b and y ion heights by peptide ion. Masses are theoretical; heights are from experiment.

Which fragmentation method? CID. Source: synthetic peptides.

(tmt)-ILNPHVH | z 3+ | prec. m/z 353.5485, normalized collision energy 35
m/z:245.132 I:100 id:y4^2
m/z:489.257 I:68 id:y4
m/z:456.338 I:64 id:b2
m/z:570.381 I:58 id:b3
m/z:343.254 I:54 id:b1
m/z:402.750 I:27 id:b5^2
m/z:255.145 I:26 id:y2
m/z:392.204 I:24 id:y3
m/z:452.284 I:19 id:b6^2
m/z:156.077 I:18 id:y1
m/z:302.154 I:4 id:y5^2
m/z:196.606 I:3 id:y3^2
m/z:603.300 I:1 id:y5

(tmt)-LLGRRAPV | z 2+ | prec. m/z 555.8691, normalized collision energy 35
m/z:497.330 I:100 id:b7^2
m/z:413.285 I:59 id:b5^2
m/z:448.803 I:45 id:b6^2
m/z:669.461 I:27 id:b4
m/z:343.254 I:23 id:b1
m/z:442.277 I:22 id:y4
m/z:456.338 I:17 id:b2
m/z:384.746 I:16 id:y7^2
m/z:768.484 I:13 id:y7
m/z:215.139 I:12 id:y2
m/z:513.360 I:10 id:b3
m/z:335.234 I:6 id:b4^2
m/z:655.400 I:6 id:y6
m/z:286.176 I:4 id:y3
m/z:825.562 I:4 id:b5
m/z:598.378 I:2 id:y5

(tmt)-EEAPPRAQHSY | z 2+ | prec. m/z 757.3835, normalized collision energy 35
m/z:955.474 I:100 id:y8
m/z:488.255 I:78 id:b2
m/z:1026.512 I:72 id:y9
m/z:559.292 I:61 id:b3
m/z:666.847 I:44 id:b10^2
m/z:623.331 I:39 id:b9^2
m/z:359.213 I:33 id:b1
m/z:1155.554 I:28 id:y10
m/z:406.172 I:11 id:y3
m/z:554.801 I:11 id:b8^2
m/z:605.268 I:11 id:y5
m/z:656.345 I:11 id:b4
m/z:909.499 I:11 id:b6
m/z:513.759 I:6 id:y9^2
m/z:858.422 I:6 id:y7
m/z:1108.595 I:6 id:b8

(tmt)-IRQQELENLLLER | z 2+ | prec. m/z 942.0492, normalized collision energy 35
m/z:1708.979 I:100 id:b12
m/z:733.930 I:77 id:b10^2
m/z:677.388 I:73 id:b9^2
m/z:757.457 I:73 id:y6
m/z:854.993 I:68 id:b12^2
m/z:884.515 I:64 id:b5
m/z:999.583 I:64 id:y8
m/z:1126.642 I:64 id:b7
m/z:620.846 I:59 id:b8^2
m/z:790.472 I:50 id:b11^2
m/z:1384.743 I:27 id:y11
m/z:499.355 I:23 id:b2
m/z:1353.769 I:23 id:b9
m/z:1466.853 I:23 id:b10
m/z:1579.937 I:23 id:b11
m/z:755.473 I:18 id:b4
m/z:563.825 I:14 id:b7^2
m/z:770.926 I:14 id:y12^2
m/z:886.499 I:14 id:y7
m/z:997.599 I:14 id:b6
m/z:1128.626 I:14 id:y9
m/z:1240.685 I:14 id:b8
m/z:1256.684 I:14 id:y10
m/z:343.254 I:9 id:b1
m/z:530.330 I:9 id:y4
m/z:627.414 I:9 id:b3
m/z:643.414 I:9 id:y5
m/z:500.295 I:5 id:y8^2
m/z:692.875 I:5 id:y11^2

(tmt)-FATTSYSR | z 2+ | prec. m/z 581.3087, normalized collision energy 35
m/z:785.379 I:100 id:y7
m/z:737.403 I:73 id:b5
m/z:987.498 I:60 id:b7
m/z:377.239 I:48 id:b1
m/z:900.466 I:43 id:b6
m/z:714.342 I:40 id:y6
m/z:549.323 I:35 id:b3
m/z:448.276 I:32 id:b2
m/z:650.371 I:28 id:b4
m/z:613.294 I:20 id:y5
m/z:175.119 I:16 id:y1
m/z:512.246 I:13 id:y4
m/z:425.214 I:8 id:y3
m/z:262.151 I:5 id:y2

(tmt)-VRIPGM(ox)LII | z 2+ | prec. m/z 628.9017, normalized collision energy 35
m/z:563.354 I:100 id:b8^2
m/z:506.812 I:60 id:b7^2
m/z:562.327 I:14 id:y5
m/z:450.270 I:13 id:b6^2
m/z:1012.617 I:11 id:b7
m/z:485.340 I:7 id:b2
m/z:659.380 I:6 id:y6
m/z:899.533 I:4 id:b6
m/z:245.186 I:3 id:y2
m/z:329.239 I:3 id:b1
m/z:928.565 I:3 id:y8
m/z:376.753 I:2 id:b5^2
m/z:752.498 I:2 id:b5
m/z:772.464 I:2 id:y7
m/z:1125.702 I:1 id:b8

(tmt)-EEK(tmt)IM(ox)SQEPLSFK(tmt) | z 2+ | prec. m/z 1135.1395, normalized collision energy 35
m/z:820.513 I:100 id:y5
m/z:1449.766 I:62 id:b8
m/z:376.276 I:25 id:y1
m/z:610.376 I:25 id:y3
m/z:845.513 I:25 id:b3
m/z:891.515 I:25 id:y11^2
m/z:949.556 I:25 id:y6
m/z:958.597 I:25 id:b4
m/z:523.344 I:12 id:y2
m/z:956.037 I:12 id:y12^2
m/z:1077.614 I:12 id:y7
m/z:1164.646 I:12 id:y8
m/z:1659.903 I:12 id:b10

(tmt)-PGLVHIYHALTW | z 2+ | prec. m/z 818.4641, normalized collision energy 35
m/z:609.353 I:100 id:b9^2
m/z:665.895 I:77 id:b10^2
m/z:573.835 I:54 id:b8^2
m/z:716.419 I:51 id:b11^2
m/z:1009.603 I:29 id:b7
m/z:846.540 I:23 id:b6
m/z:733.456 I:17 id:b5
m/z:596.397 I:10 id:b4
m/z:790.388 I:10 id:y6
m/z:505.305 I:7 id:b7^2
m/z:1146.662 I:7 id:b8
m/z:423.774 I:6 id:b6^2
m/z:627.325 I:6 id:y5
m/z:497.328 I:5 id:b3
m/z:520.769 I:5 id:y8^2
m/z:1040.531 I:5 id:y8
m/z:903.472 I:2 id:y7
m/z:1139.600 I:2 id:y9
m/z:1217.699 I:2 id:b9
m/z:306.145 I:1 id:y2
m/z:384.244 I:1 id:b2

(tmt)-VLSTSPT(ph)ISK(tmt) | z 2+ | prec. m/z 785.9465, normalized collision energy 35
m/z:757.406 I:100 id:y4
m/z:576.392 I:94 id:y3
m/z:717.434 I:79 id:b5
m/z:463.308 I:74 id:y2
m/z:376.276 I:70 id:y1
m/z:442.323 I:29 id:b2
m/z:854.459 I:27 id:y5
m/z:329.239 I:21 id:b1
m/z:630.402 I:21 id:b4
m/z:529.355 I:16 id:b3
m/z:1129.570 I:16 id:y8
m/z:1242.654 I:13 id:y9
m/z:1108.585 I:12 id:b8
m/z:814.487 I:10 id:b6
m/z:941.491 I:10 id:y6
m/z:1042.538 I:10 id:y7
m/z:565.289 I:9 id:y8^2
m/z:995.501 I:6 id:b7
m/z:1195.617 I:6 id:b9
m/z:427.733 I:4 id:y5^2
m/z:471.249 I:4 id:y6^2
m/z:521.773 I:1 id:y7^2

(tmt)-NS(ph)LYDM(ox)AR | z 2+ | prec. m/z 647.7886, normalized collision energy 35
m/z:784.366 I:100 id:y6
m/z:393.191 I:86 id:y3
m/z:902.386 I:80 id:b5
m/z:511.211 I:53 id:b2
m/z:476.186 I:46 id:y7^2
m/z:508.218 I:31 id:y4
m/z:671.282 I:29 id:y5
m/z:624.296 I:28 id:b3
m/z:787.359 I:27 id:b4
m/z:344.213 I:24 id:b1
m/z:951.364 I:16 id:y7
m/z:1120.458 I:12 id:b7
m/z:246.156 I:8 id:y2
m/z:392.687 I:7 id:y6^2
m/z:1049.421 I:6 id:b6
m/z:254.613 I:4 id:y4^2
m/z:336.145 I:1 id:y5^2

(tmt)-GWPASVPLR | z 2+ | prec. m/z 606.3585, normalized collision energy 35
m/z:739.446 I:100 id:y7
m/z:473.271 I:50 id:b2
m/z:827.461 I:41 id:b6
m/z:728.393 I:27 id:b5
m/z:287.192 I:25 id:b1
m/z:1037.598 I:15 id:b8
m/z:385.256 I:12 id:y3
m/z:925.525 I:11 id:y8
m/z:641.361 I:7 id:b4
m/z:642.393 I:6 id:y6
m/z:175.119 I:5 id:y1
m/z:571.356 I:5 id:y5
m/z:484.324 I:4 id:y4
m/z:288.203 I:3 id:y2
m/z:286.182 I:2 id:y5^2
m/z:570.324 I:2 id:b3
m/z:924.514 I:2 id:b7

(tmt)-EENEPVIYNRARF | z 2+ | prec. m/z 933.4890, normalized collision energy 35
m/z:850.950 I:100 id:b12^2
m/z:731.341 I:39 id:b4
m/z:754.386 I:37 id:y12^2
m/z:1135.637 I:29 id:y9
m/z:602.298 I:14 id:b3
m/z:689.865 I:14 id:y11^2
m/z:1040.546 I:14 id:b7
m/z:488.255 I:9 id:b2
m/z:359.213 I:7 id:b1
m/z:828.394 I:7 id:b5
m/z:568.322 I:6 id:y9^2
m/z:1378.723 I:6 id:y11
m/z:1473.754 I:6 id:b10
m/z:737.380 I:5 id:b10^2
m/z:393.224 I:3 id:y3
m/z:772.899 I:3 id:b11^2
m/z:1203.609 I:3 id:b8
m/z:663.369 I:2 id:y5
m/z:826.432 I:2 id:y6
m/z:1317.652 I:2 id:b9
m/z:1544.791 I:2 id:b11
m/z:322.187 I:1 id:y2
m/z:413.720 I:1 id:y6^2
m/z:1264.680 I:1 id:y10

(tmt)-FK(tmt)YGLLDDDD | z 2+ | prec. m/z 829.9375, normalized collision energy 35
m/z:763.419 I:100 id:b9^2
m/z:648.392 I:56 id:b7^2
m/z:705.905 I:53 id:b8^2
m/z:534.336 I:23 id:b5^2
m/z:590.878 I:22 id:b6^2
m/z:734.497 I:11 id:b2
m/z:762.315 I:6 id:y7
m/z:897.560 I:6 id:b3
m/z:1067.665 I:6 id:b5
m/z:592.210 I:5 id:y5
m/z:954.581 I:5 id:b4
m/z:705.294 I:4 id:y6
m/z:1282.636 I:4 id:y9
m/z:377.239 I:3 id:b1
m/z:925.379 I:3 id:y8
m/z:641.822 I:2 id:y9^2
m/z:1180.749 I:2 id:b6
m/z:479.126 I:1 id:y4

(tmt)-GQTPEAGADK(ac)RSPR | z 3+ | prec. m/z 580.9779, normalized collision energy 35
m/z:343.209 I:100 id:y5^2
m/z:500.270 I:95 id:y9^2
m/z:742.393 I:40 id:b5
m/z:1056.516 I:36 id:b9
m/z:516.298 I:18 id:b3
m/z:783.907 I:15 id:b13^2
m/z:691.865 I:9 id:b11^2
m/z:359.204 I:8 id:y3
m/z:415.250 I:7 id:b2
m/z:464.752 I:7 id:y8^2
m/z:613.351 I:6 id:b4
m/z:685.410 I:6 id:y5
m/z:663.842 I:5 id:y12^2
m/z:735.381 I:5 id:b12^2
m/z:813.430 I:5 id:b6
m/z:272.172 I:4 id:y2
m/z:400.722 I:4 id:y6^2
m/z:515.305 I:4 id:y4
m/z:870.452 I:4 id:b7
m/z:175.119 I:3 id:y1
m/z:941.489 I:3 id:b8
m/z:287.192 I:2 id:b1
m/z:613.814 I:2 id:b10^2
m/z:727.871 I:2 id:y13^2
m/z:800.437 I:2 id:y6
m/z:871.474 I:2 id:y7
m/z:928.496 I:2 id:y8